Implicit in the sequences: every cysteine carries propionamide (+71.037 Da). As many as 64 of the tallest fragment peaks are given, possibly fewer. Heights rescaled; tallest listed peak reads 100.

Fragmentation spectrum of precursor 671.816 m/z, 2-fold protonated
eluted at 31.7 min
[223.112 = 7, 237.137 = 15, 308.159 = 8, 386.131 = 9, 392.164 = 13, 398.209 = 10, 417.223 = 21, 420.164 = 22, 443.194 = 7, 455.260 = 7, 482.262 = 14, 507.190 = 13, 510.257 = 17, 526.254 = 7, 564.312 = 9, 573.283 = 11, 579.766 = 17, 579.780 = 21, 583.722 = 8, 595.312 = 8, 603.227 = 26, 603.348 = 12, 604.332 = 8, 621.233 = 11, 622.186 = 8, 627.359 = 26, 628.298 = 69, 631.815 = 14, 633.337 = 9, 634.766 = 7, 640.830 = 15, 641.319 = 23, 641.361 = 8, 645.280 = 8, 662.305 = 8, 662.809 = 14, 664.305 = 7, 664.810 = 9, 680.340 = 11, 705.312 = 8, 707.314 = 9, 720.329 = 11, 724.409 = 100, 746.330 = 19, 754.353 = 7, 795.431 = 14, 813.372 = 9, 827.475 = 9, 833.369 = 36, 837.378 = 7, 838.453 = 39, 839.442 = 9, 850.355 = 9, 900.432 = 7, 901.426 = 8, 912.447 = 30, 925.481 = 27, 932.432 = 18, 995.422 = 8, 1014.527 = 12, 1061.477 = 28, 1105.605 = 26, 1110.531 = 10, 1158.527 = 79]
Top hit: SPPEVSGYSYEK, near certain, 99%
Elemental formula: C60H87N13O22 | Monoisotopic mass: 1341.6089 Da | Protein match: Microtubule-associated protein 1B (MAP1B, P46821) | Residues: 1965-1976 | Specificity: one end was not made by the enzyme
Explained peaks:
| m/z | ion |
|---|---|
| 1158.527 | y10 |
| 628.298 | y11++ |
| 833.369 | y7 |
| 1061.477 | y9 |
| 746.330 | y6 |
| 932.432 | y8 |
| 579.766 | y10++ |
| 510.257 | b5 |
| 482.262 | a5 |
| 662.809 | parent-H2O++ |
| 526.254 | y4 |

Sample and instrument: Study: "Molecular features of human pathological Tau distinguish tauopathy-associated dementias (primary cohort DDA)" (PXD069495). Derived from Homo sapiens. Sample details: material: cerebral cortex; clinical group: chronic traumatic encephalopathy; extract: sarkosyl-insoluble fraction. Enzyme used for proteolysis: trypsin. The experiment used timsTOF Pro as its mass spectrometer.